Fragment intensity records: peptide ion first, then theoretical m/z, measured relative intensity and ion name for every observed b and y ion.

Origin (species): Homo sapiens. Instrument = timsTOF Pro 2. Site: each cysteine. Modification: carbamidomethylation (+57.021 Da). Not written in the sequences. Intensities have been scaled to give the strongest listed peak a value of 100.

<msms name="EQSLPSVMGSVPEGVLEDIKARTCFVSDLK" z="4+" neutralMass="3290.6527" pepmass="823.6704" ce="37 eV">
<mz>258.1085 345.1405 458.2245 561.3243 741.3777 841.4326 897.9745 929.4397 976.0195 1016.4717 1040.5408 1089.0671 1115.5402 1138.6014 1196.6093 1276.1483 1417.7250</mz>
<I>30 64 71 64 17 100 66 30 43 27 45 45 49 62 42 45 39</I>
<ion>"b(2)" "b(3)" "b(4)" "y(5)" "b(7)" "y(14)++" "y(15)++" "b(9)" "y(17)++" "b(10)" "y(18)++" "y(19)++" "b(11)" "y(20)++" "y(10)" "y(23)++" "y(26)++"</ion>
</msms>

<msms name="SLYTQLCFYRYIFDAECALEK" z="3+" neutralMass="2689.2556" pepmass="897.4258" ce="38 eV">
<mz>364.1867 465.2344 541.7448 593.2930 666.8239 706.3770 748.3556 749.3498 804.8976 820.3869 839.4007 912.9349 935.4139 935.9453 971.4638 992.9503 1049.4923 1082.4823 1113.5216 1116.0005 1164.0454 1176.5394 1195.5664 1245.5770 1272.5824 1358.6296</mz>
<I>77 54 70 81 76 34 88 81 71 70 58 50 91 85 61 100 26 84 74 63 50 39 39 38 13 26</I>
<ion>"b(3)" "b(4)" "y(9)++" "b(5)" "b(10)++" "b(6)" "b(11)++" "y(6)" "b(12)++" "y(7)" "y(13)++" "y(14)++" "y(8)" "b(14)++" "b(15)++" "y(15)++" "y(16)++" "y(9)" "y(17)++" "b(17)++" "y(18)++" "b(9)" "y(10)" "y(19)++" "b(20)++" "y(11)"</ion>
</msms>

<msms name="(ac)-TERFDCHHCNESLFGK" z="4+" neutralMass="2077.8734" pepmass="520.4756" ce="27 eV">
<mz>351.2027 464.2867 546.2505 551.3188 563.2302 643.2455 680.3614 691.3046 700.2670 764.7883 794.4043 808.3043 851.3352 954.4349 988.3942 1125.4530</mz>
<I>100 57 38 32 36 27 30 45 40 21 20 27 23 34 40 8</I>
<ion>"y(3)" "y(4)" "y(9)++" "y(5)" "b(8)++" "b(9)++" "y(6)" "b(5)" "b(10)++" "b(11)++" "y(7)" "b(12)++" "b(6)" "y(8)" "b(7)" "b(8)"</ion>
</msms>

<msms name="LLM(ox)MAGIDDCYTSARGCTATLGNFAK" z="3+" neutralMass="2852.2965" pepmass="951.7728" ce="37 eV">
<mz>365.2183 374.2108 479.2613 505.2513 576.2884 633.3099 648.3299 727.3644 746.3939 861.4209 939.4353 976.4478 996.9487 1054.4623 1111.0043 1139.5150 1139.5514 1175.0336 1240.5538 1299.5417 1314.0715 1400.5895 1558.6586</mz>
<I>49 61 47 41 47 33 53 35 96 38 83 39 8 100 63 100 35 61 63 41 87 33 45</I>
<ion>"y(3)" "b(3)" "y(4)" "b(4)" "b(5)" "b(6)" "y(12)++" "y(14)++" "b(7)" "b(8)" "y(17)++" "b(9)" "y(18)++" "y(19)++" "y(20)++" "y(21)++" "y(11)" "y(22)++" "y(23)++" "b(11)" "y(24)++" "b(12)" "b(14)"</ion>
</msms>

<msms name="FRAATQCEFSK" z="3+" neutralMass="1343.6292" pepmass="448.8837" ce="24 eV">
<mz>304.1768 338.1823 375.2139 381.2133 446.2510 450.2000 510.2558 547.2987 556.2531 670.2865 675.3573 798.3451 835.3879 899.3928</mz>
<I>45 64 35 36 41 56 24 66 4 100 42 27 20 26</I>
<ion>"b(2)" "b(6)++" "b(3)" "y(3)" "b(4)" "y(7)++" "y(4)" "b(5)" "b(9)++" "y(5)" "b(6)" "y(6)" "b(7)" "y(7)"</ion>
</msms>

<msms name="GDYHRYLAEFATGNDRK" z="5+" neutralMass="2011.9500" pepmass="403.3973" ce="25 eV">
<mz>345.6801 396.6748 488.7354 532.2838 589.3052 629.2791 690.3529</mz>
<I>37 62 81 62 46 100 40</I>
<ion>"y(6)++" "b(6)++" "b(8)++" "y(4)" "y(5)" "b(5)" "y(6)"</ion>
</msms>

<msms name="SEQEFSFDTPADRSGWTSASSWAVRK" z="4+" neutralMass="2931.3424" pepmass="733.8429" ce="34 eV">
<mz>345.1405 402.2823 417.2350 473.3195 474.1831 546.7935 621.2515 659.3987 708.2835 746.4308 833.4628 847.4239 855.3519 904.4999 931.4688 981.9927 991.5320 1039.5061 1092.5796 1113.0403 1156.5564 1230.0906 1294.6118</mz>
<I>31 34 27 25 23 40 28 35 25 18 41 28 14 14 100 24 26 39 21 25 25 17 18</I>
<ion>"b(3)" "y(3)" "y(7)++" "y(4)" "b(4)" "y(10)++" "b(5)" "y(5)" "b(6)" "y(6)" "y(7)" "y(15)++" "b(7)" "y(8)" "y(17)++" "y(18)++" "y(9)" "y(19)++" "y(10)" "y(20)++" "y(21)++" "y(22)++" "y(23)++"</ion>
</msms>

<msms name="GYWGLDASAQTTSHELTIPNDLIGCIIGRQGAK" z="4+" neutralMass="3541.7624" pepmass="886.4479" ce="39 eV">
<mz>275.1714 407.1714 464.1928 577.2769 616.3525 643.3741 692.3038 729.4366 763.3409 806.4354 850.3730 913.5013 970.0433 1014.9867 1049.4686 1059.5728 1172.6569 1247.6577 1311.6870 1347.2056</mz>
<I>17 82 100 37 83 37 8 44 54 96 27 69 49 53 30 47 41 17 54 65</I>
<ion>"y(3)" "b(3)" "b(4)" "b(5)" "y(6)" "y(12)++" "b(6)" "y(7)" "b(7)" "y(15)++" "b(8)" "y(17)++" "y(18)++" "b(19)++" "b(10)" "y(10)" "y(11)" "y(23)++" "y(24)++" "y(25)++"</ion>
</msms>

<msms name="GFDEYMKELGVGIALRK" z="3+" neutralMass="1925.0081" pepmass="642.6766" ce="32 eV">
<mz>205.0972 303.2139 320.1241 329.2239 378.7581 407.2689 416.2980 449.1667 463.8109 487.3351 500.7077 528.3322 557.2497 585.7604 592.3797 600.4191 612.2300 635.2946 657.4406 657.9000 663.8054 720.3474 739.4316 743.2705 756.5090 803.9529 813.5305 861.4664 871.3655 890.4586 926.6146 1000.4081 1055.6571 1113.4921 1170.5135 1183.7521 1269.5820 1314.7926 1326.6035 1439.6875</mz>
<I>7 7 21 21 25 21 18 13 9 44 12 12 7 14 16 18 10 6 100 33 6 9 36 13 9 10 42 72 6 5 13 19 14 9 15 5 5 3 7 3</I>
<ion>"b(2)" "y(2)" "b(3)" "y(6)++" "y(7)++" "y(8)++" "y(3)" "b(4)" "y(9)++" "y(4)" "b(8)++" "y(10)++" "b(9)++" "b(10)++" "y(11)++" "y(5)" "b(5)" "b(11)++" "y(6)" "y(12)++" "b(12)++" "b(13)++" "y(13)++" "b(6)" "y(7)" "y(14)++" "y(8)" "y(15)++" "b(7)" "b(16)++" "y(9)" "b(8)" "y(10)" "b(9)" "b(10)" "y(11)" "b(11)" "y(12)" "b(12)" "b(13)"</ion>
</msms>

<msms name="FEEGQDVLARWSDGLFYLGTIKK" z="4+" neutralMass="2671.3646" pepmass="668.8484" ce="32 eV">
<mz>275.2078 277.1183 406.1609 485.2920 489.3395 541.8340 546.3610 659.4451 764.4139 795.8628 805.3363 822.5084 877.9830 918.4203 934.5251 969.5768 1041.5728 1082.6609 1254.7092</mz>
<I>51 42 38 50 42 68 42 15 100 58 9 37 43 48 54 36 77 27 38</I>
<ion>"y(2)" "b(2)" "b(3)" "y(8)++" "y(4)" "y(9)++" "y(5)" "y(6)" "y(13)++" "b(14)++" "b(7)" "y(7)" "y(15)++" "b(8)" "y(16)++" "y(8)" "y(18)++" "y(9)" "y(11)"</ion>
</msms>

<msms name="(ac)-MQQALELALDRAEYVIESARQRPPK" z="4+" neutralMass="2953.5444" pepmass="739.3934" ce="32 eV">
<mz>244.1656 302.1169 430.1755 501.2126 614.2966 743.3392 822.4468 856.4233 927.4604</mz>
<I>44 100 66 50 43 70 78 35 48</I>
<ion>"y(2)" "b(2)" "b(3)" "b(4)" "b(5)" "b(6)" "y(14)++" "b(7)" "b(8)"</ion>
</msms>